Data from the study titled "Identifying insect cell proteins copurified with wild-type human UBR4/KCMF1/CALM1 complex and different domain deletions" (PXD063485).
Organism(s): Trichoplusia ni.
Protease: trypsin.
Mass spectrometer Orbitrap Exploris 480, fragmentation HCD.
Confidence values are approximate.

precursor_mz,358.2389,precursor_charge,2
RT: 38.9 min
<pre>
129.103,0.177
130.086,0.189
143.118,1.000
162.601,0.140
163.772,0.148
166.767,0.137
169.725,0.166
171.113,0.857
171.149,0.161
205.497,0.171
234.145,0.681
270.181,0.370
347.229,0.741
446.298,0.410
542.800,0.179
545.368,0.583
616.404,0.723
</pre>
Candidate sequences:
1. VAVVLSK - very strong, 99%
Chemical formula: C33H62N8O9; Monoisotopic mass: 714.4640 Da; Precursor mass error: -1.0 ppm; Share of listed intensity explained: 84%; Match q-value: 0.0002; Measured neutral mass: 714.463 Da; Residues whose order the peaks leave open: S6-K7
Ion assignments: 129.103 y1-H2O; 130.086 y1-NH3; 143.118 a2; 171.113 b2; 234.145 y2; 270.181 b3; 347.229 y3; 446.298 y4; 545.368 y5; 616.404 y6